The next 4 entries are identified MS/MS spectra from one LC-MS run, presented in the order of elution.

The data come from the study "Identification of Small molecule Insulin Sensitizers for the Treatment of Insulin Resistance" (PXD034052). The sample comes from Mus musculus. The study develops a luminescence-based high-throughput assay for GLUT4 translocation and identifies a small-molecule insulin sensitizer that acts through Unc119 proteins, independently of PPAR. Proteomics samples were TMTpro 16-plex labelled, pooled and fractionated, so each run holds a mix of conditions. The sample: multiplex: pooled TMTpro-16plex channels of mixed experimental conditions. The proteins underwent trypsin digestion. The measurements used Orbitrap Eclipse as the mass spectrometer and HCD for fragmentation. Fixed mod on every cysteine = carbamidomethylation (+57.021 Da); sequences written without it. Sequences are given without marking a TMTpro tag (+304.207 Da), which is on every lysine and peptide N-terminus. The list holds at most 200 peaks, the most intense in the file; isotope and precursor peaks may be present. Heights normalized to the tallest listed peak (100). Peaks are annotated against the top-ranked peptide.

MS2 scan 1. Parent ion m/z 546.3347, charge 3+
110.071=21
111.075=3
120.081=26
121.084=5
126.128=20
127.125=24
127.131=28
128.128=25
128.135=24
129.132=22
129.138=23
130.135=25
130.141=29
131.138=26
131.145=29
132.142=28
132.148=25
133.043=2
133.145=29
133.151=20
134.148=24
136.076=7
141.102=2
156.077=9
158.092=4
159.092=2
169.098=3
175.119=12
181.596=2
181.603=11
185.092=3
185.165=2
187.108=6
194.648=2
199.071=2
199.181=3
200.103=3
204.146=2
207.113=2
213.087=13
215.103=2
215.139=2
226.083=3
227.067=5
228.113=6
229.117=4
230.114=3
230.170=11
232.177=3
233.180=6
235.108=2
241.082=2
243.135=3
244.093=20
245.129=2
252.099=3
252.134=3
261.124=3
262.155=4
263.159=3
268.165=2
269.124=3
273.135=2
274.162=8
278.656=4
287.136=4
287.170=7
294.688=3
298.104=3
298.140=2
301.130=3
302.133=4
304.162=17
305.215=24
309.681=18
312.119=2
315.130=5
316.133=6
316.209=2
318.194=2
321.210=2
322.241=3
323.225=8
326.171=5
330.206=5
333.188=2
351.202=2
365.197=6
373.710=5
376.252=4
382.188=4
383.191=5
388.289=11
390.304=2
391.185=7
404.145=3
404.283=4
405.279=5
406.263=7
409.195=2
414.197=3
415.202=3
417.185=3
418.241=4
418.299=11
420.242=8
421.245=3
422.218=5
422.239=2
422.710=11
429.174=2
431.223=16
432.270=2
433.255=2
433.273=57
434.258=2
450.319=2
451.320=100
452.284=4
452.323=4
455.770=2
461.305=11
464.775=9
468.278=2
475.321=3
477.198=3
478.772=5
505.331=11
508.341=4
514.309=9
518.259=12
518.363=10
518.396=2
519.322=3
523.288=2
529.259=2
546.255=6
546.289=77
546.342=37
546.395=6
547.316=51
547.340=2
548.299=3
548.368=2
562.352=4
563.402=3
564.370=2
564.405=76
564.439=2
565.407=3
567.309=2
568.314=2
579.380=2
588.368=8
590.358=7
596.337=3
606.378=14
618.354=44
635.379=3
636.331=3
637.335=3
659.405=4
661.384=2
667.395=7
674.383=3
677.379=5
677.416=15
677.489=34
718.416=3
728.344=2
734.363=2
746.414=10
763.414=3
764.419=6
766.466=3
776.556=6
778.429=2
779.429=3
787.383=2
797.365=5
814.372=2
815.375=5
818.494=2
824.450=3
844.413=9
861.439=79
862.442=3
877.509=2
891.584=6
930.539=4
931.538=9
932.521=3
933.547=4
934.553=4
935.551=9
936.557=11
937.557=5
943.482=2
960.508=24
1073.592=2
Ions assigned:
451.320 y1 +K
564.405 y2 +L
677.489 y3 +L
776.556 y4 +V
891.584 y5 +D
433.273 b1 +Q
618.354 b3 +NA
746.414 b4 +Q
861.439 b5 +D
960.508 b6 +V
1073.592 b7 +L
546.395 y2-H2O
844.413 b5-NH3
943.482 b6-NH3
405.279 a1
519.322 a2
590.358 a3
718.416 a4
187.108 internal DV-CO
200.103 internal AQ
215.103 internal DV
244.093 internal QD
315.130 internal AQD
414.197 internal AQDV
429.174 internal NAQD
305.215 tag ion
126.128 reporter ion
127.125 reporter ion
127.131 reporter ion
128.128 reporter ion
128.135 reporter ion
129.132 reporter ion
129.138 reporter ion
130.135 reporter ion
130.141 reporter ion
131.138 reporter ion
131.145 reporter ion
132.142 reporter ion
132.148 reporter ion
133.145 reporter ion
133.151 reporter ion
134.148 reporter ion
452.323 y1 isotope
565.407 y2 isotope
862.442 b5 isotope
Interpretation: QNAQDVLLK
Certainty: 99%
Modified residues: only the fixed ones; Protein match: Laminin subunit beta-1 (Lamb1, P02469); Taxon: Mus musculus

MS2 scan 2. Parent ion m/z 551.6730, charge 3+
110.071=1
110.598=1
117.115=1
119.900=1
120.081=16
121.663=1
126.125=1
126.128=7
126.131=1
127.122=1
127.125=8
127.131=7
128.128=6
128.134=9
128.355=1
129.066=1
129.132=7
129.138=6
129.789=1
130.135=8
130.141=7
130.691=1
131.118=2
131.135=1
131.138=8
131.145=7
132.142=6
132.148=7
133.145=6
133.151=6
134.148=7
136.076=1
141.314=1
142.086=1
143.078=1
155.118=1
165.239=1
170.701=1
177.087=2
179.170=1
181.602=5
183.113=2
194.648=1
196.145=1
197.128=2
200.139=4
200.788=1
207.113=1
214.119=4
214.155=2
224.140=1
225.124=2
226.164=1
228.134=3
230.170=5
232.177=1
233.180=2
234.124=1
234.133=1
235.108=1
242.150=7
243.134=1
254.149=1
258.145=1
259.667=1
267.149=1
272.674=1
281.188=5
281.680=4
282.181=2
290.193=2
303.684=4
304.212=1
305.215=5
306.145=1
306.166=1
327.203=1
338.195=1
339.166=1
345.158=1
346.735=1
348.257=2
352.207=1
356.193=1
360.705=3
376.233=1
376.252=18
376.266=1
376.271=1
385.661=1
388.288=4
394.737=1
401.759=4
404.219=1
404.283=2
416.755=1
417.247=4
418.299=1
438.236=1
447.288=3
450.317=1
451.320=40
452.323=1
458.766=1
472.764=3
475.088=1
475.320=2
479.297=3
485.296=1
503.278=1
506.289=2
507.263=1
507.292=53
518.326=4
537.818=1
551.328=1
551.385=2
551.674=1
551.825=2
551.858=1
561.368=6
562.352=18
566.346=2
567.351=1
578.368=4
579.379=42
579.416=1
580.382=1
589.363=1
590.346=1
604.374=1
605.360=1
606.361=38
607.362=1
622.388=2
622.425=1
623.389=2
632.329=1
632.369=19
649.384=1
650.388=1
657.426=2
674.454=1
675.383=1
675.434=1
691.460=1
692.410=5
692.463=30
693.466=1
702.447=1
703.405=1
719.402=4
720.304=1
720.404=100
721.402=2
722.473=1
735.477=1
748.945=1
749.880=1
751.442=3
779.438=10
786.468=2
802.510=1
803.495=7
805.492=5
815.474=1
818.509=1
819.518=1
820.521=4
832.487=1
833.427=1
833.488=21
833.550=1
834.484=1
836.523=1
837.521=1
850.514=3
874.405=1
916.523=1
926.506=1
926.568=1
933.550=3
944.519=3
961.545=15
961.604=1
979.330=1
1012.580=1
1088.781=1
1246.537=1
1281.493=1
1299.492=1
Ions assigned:
451.320 y1 +K
226.164 y1++
579.379 y2 +Q
290.193 y2++
692.463 y3 +I
346.735 y3++
820.521 y4 +Q
376.252 b1 +A
507.292 b2 +M
606.361 b3 +V
720.404 b4 +N
833.488 b5 +L
961.545 b6 +Q
561.368 y2-H2O
562.352 y2-NH3
281.680 y2-NH3++
674.454 y3-H2O
675.434 y3-NH3
802.510 y4-H2O
803.495 y4-NH3
815.474 b5-H2O
944.519 b6-NH3
348.257 a1
479.297 a2
578.368 a3
692.410 a4
805.492 a5
933.550 a6
551.674 prec+++
200.139 internal NL-CO
214.119 internal VN
214.155 internal LQ-CO
228.134 internal NL
242.150 internal LQ
327.203 internal VNL
345.158 internal MVN
356.193 internal NLQ
305.215 tag ion
126.125 reporter ion
126.128 reporter ion
126.131 reporter ion
127.122 reporter ion
127.125 reporter ion
127.131 reporter ion
128.128 reporter ion
128.134 reporter ion
129.132 reporter ion
129.138 reporter ion
130.135 reporter ion
130.141 reporter ion
131.135 reporter ion
131.138 reporter ion
131.145 reporter ion
132.142 reporter ion
132.148 reporter ion
133.145 reporter ion
133.151 reporter ion
134.148 reporter ion
282.181 y2-NH3++ isotope
452.323 y1 isotope
580.382 y2 isotope
607.362 b3 isotope
693.466 y3 isotope
721.402 b4 isotope
834.484 b5 isotope
Interpretation: AMVNLQIQK
Certainty: 99%
Modified residues: only the fixed ones; Protein match: CDGSH iron-sulfur domain-containing protein 1 (Cisd1, Q91WS0); Taxon: Mus musculus
Looks chimeric with: GLFITIHDK [z=3] - b2 475.320, y2 566.346, b3 622.388, y3 703.405, b4 735.477, b5 836.523

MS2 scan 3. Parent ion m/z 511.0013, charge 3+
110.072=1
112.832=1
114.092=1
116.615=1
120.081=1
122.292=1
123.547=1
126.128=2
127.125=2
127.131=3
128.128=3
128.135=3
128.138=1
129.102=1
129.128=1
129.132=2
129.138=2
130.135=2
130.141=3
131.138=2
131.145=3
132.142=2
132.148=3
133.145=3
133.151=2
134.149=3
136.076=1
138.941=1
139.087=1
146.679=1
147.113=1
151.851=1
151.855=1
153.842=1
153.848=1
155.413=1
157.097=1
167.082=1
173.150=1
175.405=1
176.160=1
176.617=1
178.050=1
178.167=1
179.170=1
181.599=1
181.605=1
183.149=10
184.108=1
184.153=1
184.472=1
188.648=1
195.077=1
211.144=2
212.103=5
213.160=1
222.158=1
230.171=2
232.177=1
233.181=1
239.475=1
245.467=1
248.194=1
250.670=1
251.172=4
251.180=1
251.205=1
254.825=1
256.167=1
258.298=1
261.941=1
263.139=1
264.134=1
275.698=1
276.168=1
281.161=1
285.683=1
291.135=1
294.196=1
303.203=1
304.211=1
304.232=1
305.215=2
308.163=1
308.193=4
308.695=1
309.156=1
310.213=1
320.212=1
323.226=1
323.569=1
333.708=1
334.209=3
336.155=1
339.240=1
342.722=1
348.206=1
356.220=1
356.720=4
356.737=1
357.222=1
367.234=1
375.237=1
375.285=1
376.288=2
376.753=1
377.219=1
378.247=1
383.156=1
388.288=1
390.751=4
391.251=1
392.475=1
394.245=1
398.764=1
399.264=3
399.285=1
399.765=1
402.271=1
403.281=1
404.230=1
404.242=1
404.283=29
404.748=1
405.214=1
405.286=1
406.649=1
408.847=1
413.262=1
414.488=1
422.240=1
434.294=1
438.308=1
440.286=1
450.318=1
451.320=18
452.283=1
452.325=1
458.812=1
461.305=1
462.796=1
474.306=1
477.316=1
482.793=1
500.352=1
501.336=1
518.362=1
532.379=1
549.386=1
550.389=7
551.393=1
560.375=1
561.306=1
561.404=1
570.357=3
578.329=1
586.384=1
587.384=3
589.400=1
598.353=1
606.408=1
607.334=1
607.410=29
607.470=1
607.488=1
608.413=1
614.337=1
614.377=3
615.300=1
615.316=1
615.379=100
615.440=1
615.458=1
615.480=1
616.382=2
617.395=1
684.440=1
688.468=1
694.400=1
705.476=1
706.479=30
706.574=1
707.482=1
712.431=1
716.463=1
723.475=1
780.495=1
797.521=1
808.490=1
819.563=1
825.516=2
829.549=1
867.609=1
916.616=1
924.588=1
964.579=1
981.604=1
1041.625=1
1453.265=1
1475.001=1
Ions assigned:
451.320 y1 +K
550.389 y2 +V
275.698 y2++
607.410 y3 +G
304.211 y3++
706.479 y4 +V
819.563 y5 +I
916.616 y6 +P
458.812 y6++
404.283 b1 +V
501.336 b2 +P
615.379 b3 +N
712.431 b4 +P
825.516 b5 +I
924.588 b6 +V
981.604 b7 +G
434.294 y1-NH3
532.379 y2-H2O
589.400 y3-H2O
688.468 y4-H2O
598.353 b3-NH3
808.490 b5-NH3
964.579 b7-NH3
376.288 a1
587.384 a3
684.440 a4
797.521 a5
129.102 internal VG-CO
157.097 internal VG
183.149 internal PI-CO
184.108 internal PN-CO
211.144 internal PI
212.103 internal PN
213.160 internal IV
256.167 internal VGV
309.156 internal PNP
310.213 internal PIV
367.234 internal PIVG
422.240 internal PNPI
578.329 internal PNPIVG
305.215 tag ion
126.128 reporter ion
127.125 reporter ion
127.131 reporter ion
128.128 reporter ion
128.135 reporter ion
128.138 reporter ion
129.128 reporter ion
129.132 reporter ion
129.138 reporter ion
130.135 reporter ion
130.141 reporter ion
131.138 reporter ion
131.145 reporter ion
132.142 reporter ion
132.148 reporter ion
133.145 reporter ion
133.151 reporter ion
134.149 reporter ion
184.153 internal PI-CO isotope
405.286 b1 isotope
452.325 y1 isotope
551.393 y2 isotope
608.413 y3 isotope
707.482 y4 isotope
Interpretation: VPNPIVGVK
Certainty: 99%
Modified residues: only the fixed ones; Protein match: Poly(A) polymerase alpha (Papola, Q61183); Taxon: Mus musculus

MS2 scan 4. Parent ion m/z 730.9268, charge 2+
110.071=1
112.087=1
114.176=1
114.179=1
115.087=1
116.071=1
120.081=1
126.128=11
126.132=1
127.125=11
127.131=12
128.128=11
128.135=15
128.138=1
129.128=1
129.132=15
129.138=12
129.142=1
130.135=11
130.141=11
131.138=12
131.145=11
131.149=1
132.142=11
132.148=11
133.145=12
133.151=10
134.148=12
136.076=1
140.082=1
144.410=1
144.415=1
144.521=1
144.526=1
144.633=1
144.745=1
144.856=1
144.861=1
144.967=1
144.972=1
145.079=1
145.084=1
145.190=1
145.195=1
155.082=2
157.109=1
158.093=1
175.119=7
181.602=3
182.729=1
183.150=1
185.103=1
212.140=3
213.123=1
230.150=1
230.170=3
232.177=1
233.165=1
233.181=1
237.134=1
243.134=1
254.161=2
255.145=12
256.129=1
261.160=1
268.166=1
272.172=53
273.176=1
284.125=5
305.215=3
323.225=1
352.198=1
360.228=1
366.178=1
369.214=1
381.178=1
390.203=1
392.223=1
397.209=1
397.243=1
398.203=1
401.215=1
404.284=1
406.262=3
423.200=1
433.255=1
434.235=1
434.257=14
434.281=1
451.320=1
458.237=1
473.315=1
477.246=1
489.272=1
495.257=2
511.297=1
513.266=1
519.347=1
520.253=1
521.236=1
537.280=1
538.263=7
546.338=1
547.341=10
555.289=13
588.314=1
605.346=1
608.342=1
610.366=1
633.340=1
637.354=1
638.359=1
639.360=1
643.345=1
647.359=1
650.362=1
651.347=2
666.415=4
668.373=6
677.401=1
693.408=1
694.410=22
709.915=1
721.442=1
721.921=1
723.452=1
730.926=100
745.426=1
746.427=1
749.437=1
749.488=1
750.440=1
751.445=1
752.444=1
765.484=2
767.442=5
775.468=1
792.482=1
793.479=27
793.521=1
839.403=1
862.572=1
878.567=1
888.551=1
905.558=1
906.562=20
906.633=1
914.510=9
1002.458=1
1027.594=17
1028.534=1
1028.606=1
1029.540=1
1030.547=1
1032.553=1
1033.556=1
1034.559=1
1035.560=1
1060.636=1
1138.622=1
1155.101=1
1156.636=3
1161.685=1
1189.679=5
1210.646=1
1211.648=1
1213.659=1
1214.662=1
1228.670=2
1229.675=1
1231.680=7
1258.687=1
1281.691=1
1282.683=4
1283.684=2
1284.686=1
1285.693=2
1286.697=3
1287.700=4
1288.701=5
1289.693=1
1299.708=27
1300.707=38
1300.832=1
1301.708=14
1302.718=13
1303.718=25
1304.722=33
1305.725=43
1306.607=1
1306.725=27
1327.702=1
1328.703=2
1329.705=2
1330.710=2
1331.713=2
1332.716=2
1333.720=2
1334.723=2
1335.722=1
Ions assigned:
175.119 y1 +R
272.172 y2 +P
401.215 y3 +E
458.237 y4 +G
555.289 y5 +P
668.373 y6 +L
767.442 y7 +V
914.510 y8 +F
1027.594 y9 +L
434.257 b1 +E
547.341 b2 +L
694.410 b3 +F
793.479 b4 +V
906.562 b5 +L
1060.636 b7 +PG
1189.679 b8 +E
157.109 y1-H2O
158.093 y1-NH3
254.161 y2-H2O
255.145 y2-NH3
537.280 y5-H2O
538.263 y5-NH3
650.362 y6-H2O
651.347 y6-NH3
749.437 y7-H2O
775.468 b4-H2O
888.551 b5-H2O
406.262 a1
519.347 a2
666.415 a3
765.484 a4
878.567 a5
1161.685 a8
721.921 prec-H2O++
730.926 prec++
155.082 internal PG
233.165 internal LF-CO
261.160 internal LF
268.166 internal LPG
284.125 internal PGE
360.228 internal LFV
381.178 internal PGEP
397.209 internal LPGE
473.315 internal LFVL
112.087 immonium R-NH3
120.081 immonium F
305.215 tag ion
126.128 reporter ion
126.132 reporter ion
127.125 reporter ion
127.131 reporter ion
128.128 reporter ion
128.135 reporter ion
128.138 reporter ion
129.128 reporter ion
129.132 reporter ion
129.138 reporter ion
129.142 reporter ion
130.135 reporter ion
130.141 reporter ion
131.138 reporter ion
131.145 reporter ion
131.149 reporter ion
132.142 reporter ion
132.148 reporter ion
133.145 reporter ion
133.151 reporter ion
134.148 reporter ion
273.176 y2 isotope
750.440 y7-H2O isotope
1028.606 y9 isotope
Interpretation: ELFVLPGEPR
Certainty: 99%
Modified residues: only the fixed ones; Protein match: Low-density lipoprotein receptor-related protein 8 (Lrp8, Q924X6); Taxon: Mus musculus